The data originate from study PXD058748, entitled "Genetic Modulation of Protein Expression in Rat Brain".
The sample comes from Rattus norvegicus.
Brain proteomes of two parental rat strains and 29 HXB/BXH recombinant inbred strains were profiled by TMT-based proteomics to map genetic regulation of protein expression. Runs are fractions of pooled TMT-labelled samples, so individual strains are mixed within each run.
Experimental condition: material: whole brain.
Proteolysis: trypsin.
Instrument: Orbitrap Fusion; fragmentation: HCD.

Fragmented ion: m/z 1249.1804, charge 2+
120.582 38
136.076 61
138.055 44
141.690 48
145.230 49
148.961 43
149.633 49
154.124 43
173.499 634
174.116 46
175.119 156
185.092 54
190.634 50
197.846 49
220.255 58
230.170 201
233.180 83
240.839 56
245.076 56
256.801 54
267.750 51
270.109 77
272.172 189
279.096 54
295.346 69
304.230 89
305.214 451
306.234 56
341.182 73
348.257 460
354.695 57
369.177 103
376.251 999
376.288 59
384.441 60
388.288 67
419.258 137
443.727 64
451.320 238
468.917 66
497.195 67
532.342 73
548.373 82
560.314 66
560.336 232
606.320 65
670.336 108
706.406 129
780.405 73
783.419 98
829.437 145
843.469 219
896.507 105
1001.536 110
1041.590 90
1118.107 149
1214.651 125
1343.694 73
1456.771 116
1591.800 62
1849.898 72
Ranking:
1. (+304.21)-APSPGDVLLEVNGTPVSGLTNR: 90%
Calculated monoisotopic mass: 2496.3509 Da
Matched intensity: 47%
Cleavages seen: 10 of 21
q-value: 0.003
Protein: Membrane-associated guanylate kinase, WW and PDZ domain-containing protein 3 (Magi3, Q9JK71)
Position in protein: 66-87
Protein's organism: Rattus norvegicus
Precursor neutral mass: 2496.346 Da
Order taken from the database: P2-S3, P4-D6, V7-L8, V11-N12, G13-T14, P15-S17, G18-N21
Explained peaks: y1 = 175.12, PGD internal = 270.11, cleaved tag = 305.21, PVSG internal = 341.18, a1 = 348.26, PGDV internal = 369.18, b1 = 376.25, a3 = 532.34, y5 = 560.31, b3 = 560.34, b6 = 829.44, y8 = 843.47, y10 = 1001.54, b8 = 1041.59, y12 = 1214.65, y13 = 1343.69, y14 = 1456.77